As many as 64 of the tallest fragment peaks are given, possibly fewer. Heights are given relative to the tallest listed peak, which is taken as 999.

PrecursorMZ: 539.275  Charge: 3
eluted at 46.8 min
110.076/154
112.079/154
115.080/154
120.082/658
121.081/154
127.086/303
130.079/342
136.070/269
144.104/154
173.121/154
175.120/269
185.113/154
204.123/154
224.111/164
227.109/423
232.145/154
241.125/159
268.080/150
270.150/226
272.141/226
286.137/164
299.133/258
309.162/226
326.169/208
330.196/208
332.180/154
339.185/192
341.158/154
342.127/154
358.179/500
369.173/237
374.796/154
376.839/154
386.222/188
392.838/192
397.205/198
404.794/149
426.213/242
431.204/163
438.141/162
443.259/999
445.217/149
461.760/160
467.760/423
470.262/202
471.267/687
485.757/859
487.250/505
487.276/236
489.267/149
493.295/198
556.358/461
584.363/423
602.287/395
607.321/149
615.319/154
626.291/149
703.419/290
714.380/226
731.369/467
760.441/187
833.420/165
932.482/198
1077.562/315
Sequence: SRNLLFGPEDTPNR 98%
PTMs: none; Theoretical neutral mass: 1614.8114 Da; Bond coverage: 7 of 13; Source protein: Metal-dependent hydrolases of the beta-lactamase superfamily III (Cgl2508, Q8NMQ7); Protein positions: 85-98; Species: Corynebacterium glutamicum; Measured neutral mass: 1614.803 Da
Identified fragments: b8++ 443.259, b4+ 471.267, imm(F) 120.082, b3+ 358.179, a5+ 556.358, b5+ 584.363, y5+ 602.287, y1+ 175.120, b6-NH3+ 714.380, y3+ 386.222, b3-NH3+ 341.158

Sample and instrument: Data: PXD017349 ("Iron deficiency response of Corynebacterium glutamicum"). The sample analysed here came from Corynebacterium glutamicum ATCC 13032. The digestion used trypsin. Run on TripleTOF 6600.